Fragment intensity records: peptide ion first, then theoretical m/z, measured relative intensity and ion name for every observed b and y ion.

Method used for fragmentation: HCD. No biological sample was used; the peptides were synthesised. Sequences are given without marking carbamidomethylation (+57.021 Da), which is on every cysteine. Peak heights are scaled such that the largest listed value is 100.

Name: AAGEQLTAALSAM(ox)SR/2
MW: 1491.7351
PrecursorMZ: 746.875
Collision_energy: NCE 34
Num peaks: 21
143.081 33 b(2)
175.119 23 y(1)
200.103 50 b(3)
262.151 17 y(2)
329.146 45 b(4)
409.186 8 y(3)
457.204 27 b(5)
462.234 2 y(9)++
480.223 18 y(4)
567.255 65 y(5)
570.288 12 b(6)
671.336 7 b(7)
680.340 50 y(6)
742.373 3 b(8)
751.377 60 y(7)
813.410 3 b(9)
822.414 65 y(8)
923.461 100 y(9)
1036.546 40 y(10)
1084.563 2 b(12)
1164.604 13 y(11)

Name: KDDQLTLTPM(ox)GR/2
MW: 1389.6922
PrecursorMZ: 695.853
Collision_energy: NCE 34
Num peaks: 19
175.119 25 y(1)
232.140 18 y(2)
244.129 55 b(2)
359.156 73 b(3)
379.176 4 y(3)
396.208 4 y(7)++
476.229 80 y(4)
487.215 16 b(4)
577.276 62 y(5)
600.299 33 b(5)
690.360 53 y(6)
701.346 16 b(6)
791.408 100 y(7)
814.430 15 b(7)
904.492 36 y(8)
915.478 16 b(8)
1032.551 15 y(9)
1147.578 11 y(10)
1262.604 15 y(11)

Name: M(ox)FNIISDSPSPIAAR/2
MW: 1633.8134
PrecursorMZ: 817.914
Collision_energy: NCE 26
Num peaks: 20
175.119 4 y(1)
246.156 6 y(2)
295.111 42 b(2)
317.193 10 y(3)
409.154 39 b(3)
522.238 71 b(4)
527.330 9 y(5)
614.362 3 y(6)
635.322 19 b(5)
711.415 33 y(7)
722.354 3 b(6)
798.447 34 y(8)
837.381 3 b(7)
913.474 22 y(9)
924.413 4 b(8)
1000.506 100 y(10)
1113.590 76 y(11)
1226.674 15 y(12)
1340.717 12 y(13)
1487.785 1 y(14)

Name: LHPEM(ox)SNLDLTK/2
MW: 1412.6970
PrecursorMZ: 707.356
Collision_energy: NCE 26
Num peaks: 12
147.113 2 y(1)
248.160 3 y(2)
251.150 98 b(2)
361.245 3 y(3)
582.284 35 y(10)++
650.814 13 y(11)++
790.430 1 y(7)
937.466 2 y(8)
1053.467 2 b(9)
1066.509 2 y(9)
1163.561 100 y(10)
1166.551 2 b(10)

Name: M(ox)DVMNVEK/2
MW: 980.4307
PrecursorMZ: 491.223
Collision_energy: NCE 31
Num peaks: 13
147.113 32 y(1)
263.070 34 b(2)
276.155 25 y(2)
310.657 1 y(5)++
362.138 39 b(3)
375.224 17 y(3)
489.267 36 y(4)
493.179 2 b(4)
607.221 7 b(5)
620.307 100 y(5)
706.290 6 b(6)
719.376 54 y(6)
834.403 30 y(7)

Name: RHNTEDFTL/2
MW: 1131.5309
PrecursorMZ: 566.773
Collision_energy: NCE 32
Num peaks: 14
132.102 13 y(1)
233.150 27 y(2)
255.133 4 b(4)++
294.167 6 b(2)
319.654 5 b(5)++
377.167 64 b(6)++
408.210 6 b(3)
450.702 11 b(7)++
501.225 7 b(8)++
509.258 4 b(4)
638.300 13 b(5)
753.327 100 b(6)
900.396 37 b(7)
1001.444 8 b(8)

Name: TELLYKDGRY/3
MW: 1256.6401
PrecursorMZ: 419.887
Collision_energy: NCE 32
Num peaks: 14
182.081 15 y(1)
231.098 27 b(2)
319.666 15 y(5)++
344.182 10 b(3)
395.204 54 y(3)
401.198 19 y(6)++
457.740 15 y(7)++
510.231 100 y(4)
514.282 13 y(8)++
578.803 5 y(9)++
620.329 3 b(5)
638.326 55 y(5)
801.389 47 y(6)
914.473 11 y(7)

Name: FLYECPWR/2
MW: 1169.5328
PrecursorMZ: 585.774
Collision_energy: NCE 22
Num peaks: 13
175.119 3 y(1)
261.160 48 b(2)
424.223 9 b(3)
455.697 32 y(6)++
458.251 14 y(3)
512.239 6 y(7)++
553.266 6 b(4)
618.282 24 y(4)
713.296 4 b(5)
747.324 27 y(5)
910.388 100 y(6)
996.428 1 b(7)
1023.472 6 y(7)

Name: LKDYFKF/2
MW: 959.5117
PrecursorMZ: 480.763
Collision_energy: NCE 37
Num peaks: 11
166.086 100 y(1)
242.186 18 b(2)
294.181 87 y(2)
357.213 16 b(3)
424.221 12 y(6)++
441.250 21 y(3)
520.277 7 b(4)
604.313 15 y(4)
667.345 5 b(5)
719.340 26 y(5)
847.435 23 y(6)

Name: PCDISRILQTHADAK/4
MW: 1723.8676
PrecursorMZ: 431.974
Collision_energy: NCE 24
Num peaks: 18
147.113 8 y(1)
218.150 38 y(2)
258.091 5 b(2)
373.118 5 b(3)
404.214 8 y(4)
441.228 8 b(11)+++
451.593 5 y(12)+++
478.255 3 b(8)++
489.935 8 y(13)+++
503.249 100 b(13)+++
526.928 8 b(14)+++
541.273 3 y(5)
542.284 5 b(9)++
543.279 22 y(14)+++
592.808 3 b(10)++
620.344 3 y(11)++
642.321 3 y(6)
676.886 3 y(12)++

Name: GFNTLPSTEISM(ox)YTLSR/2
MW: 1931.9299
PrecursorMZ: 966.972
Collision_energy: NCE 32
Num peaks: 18
175.119 5 y(1)
205.097 8 b(2)
262.151 3 y(2)
319.140 8 b(3)
375.235 3 y(3)
420.188 22 b(4)
476.283 3 y(4)
533.272 5 b(5)
639.346 4 y(5)
700.840 8 y(12)++
757.382 1 y(13)++
873.413 8 y(7)
986.498 5 y(8)
1115.540 4 y(9)
1216.588 4 y(10)
1303.620 5 y(11)
1400.673 100 y(12)
1513.757 4 y(13)

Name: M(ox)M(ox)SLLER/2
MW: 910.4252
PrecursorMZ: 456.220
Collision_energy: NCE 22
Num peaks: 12
175.119 18 y(1)
295.078 40 b(2)
304.162 28 y(2)
382.110 5 b(3)
382.702 7 y(6)++
417.246 33 y(3)
495.194 7 b(4)
530.330 26 y(4)
608.278 5 b(5)
617.362 100 y(5)
737.321 4 b(6)
764.397 14 y(6)

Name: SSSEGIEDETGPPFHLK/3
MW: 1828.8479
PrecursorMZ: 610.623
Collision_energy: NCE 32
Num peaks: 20
147.113 52 y(1)
175.071 68 b(2)
260.197 21 y(2)
262.103 8 b(3)
369.719 24 y(6)++
397.256 21 y(3)
398.229 15 y(7)++
448.753 17 y(8)++
570.788 13 y(10)++
635.309 22 y(11)++
641.377 47 y(5)
691.851 7 y(12)++
720.362 30 y(13)++
738.430 89 y(6)
795.451 100 y(7)
828.399 19 y(15)++
896.499 66 y(8)
1025.542 19 y(9)
1140.568 44 y(10)
1269.611 45 y(11)

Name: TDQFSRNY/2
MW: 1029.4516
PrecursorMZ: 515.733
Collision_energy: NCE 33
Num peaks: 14
182.081 24 y(1)
217.082 31 b(2)
296.124 4 y(2)
345.140 14 b(3)
368.175 2 b(6)++
425.196 2 b(7)++
452.225 10 y(3)
492.209 3 b(4)
539.257 69 y(4)
686.326 100 y(5)
735.342 3 b(6)
814.384 63 y(6)
849.385 6 b(7)
929.411 19 y(7)